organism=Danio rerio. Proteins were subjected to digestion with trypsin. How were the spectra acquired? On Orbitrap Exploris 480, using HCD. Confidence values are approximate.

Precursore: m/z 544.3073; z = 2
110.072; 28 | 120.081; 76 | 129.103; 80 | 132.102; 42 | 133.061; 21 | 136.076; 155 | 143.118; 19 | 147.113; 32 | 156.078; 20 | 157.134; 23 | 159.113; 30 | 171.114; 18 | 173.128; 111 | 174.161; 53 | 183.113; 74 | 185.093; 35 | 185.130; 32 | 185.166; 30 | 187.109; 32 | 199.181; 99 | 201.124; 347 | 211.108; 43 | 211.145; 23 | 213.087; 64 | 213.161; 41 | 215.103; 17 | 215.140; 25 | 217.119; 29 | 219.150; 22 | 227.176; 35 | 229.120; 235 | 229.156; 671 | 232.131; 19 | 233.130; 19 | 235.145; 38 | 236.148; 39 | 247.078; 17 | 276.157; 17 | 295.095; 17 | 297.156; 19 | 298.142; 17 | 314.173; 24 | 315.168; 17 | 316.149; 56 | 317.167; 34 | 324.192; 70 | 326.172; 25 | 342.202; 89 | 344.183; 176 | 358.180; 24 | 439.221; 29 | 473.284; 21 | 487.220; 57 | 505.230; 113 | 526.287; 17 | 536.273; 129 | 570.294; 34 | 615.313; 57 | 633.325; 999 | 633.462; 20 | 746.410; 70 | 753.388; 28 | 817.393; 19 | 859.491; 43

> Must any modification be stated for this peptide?
The answer is no.

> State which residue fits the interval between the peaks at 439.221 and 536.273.
It works out to 97.052, which fits proline (P) (residue mass 97.053).

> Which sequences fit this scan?
EVLIPPYEK
Chance of being right: 99%

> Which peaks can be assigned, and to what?
129.103	y1-H2O
136.076	immonium Y
147.113	y1
185.166	internal-VL-CO
199.181	internal-LI-CO
201.124	a2
211.108	b2-H2O
211.145	internal-IP
213.161	internal-VL
227.176	internal-LI
229.120	b2
276.157	y2
317.167	y5^2+
324.192	b3-H2O
342.202	b3
358.180	internal-PPY
439.221	y3
487.220	internal-PPYE
536.273	y4
615.313	y5-H2O
633.325	y5
746.410	y6
859.491	y7

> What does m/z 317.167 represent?
The peak at m/z 317.167 is assigned to y5^2+, which represents the last 5 residues (PPYEK), charge 2+.

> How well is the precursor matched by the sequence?
We calculate m/z 544.3053, so the error is +3.6 ppm.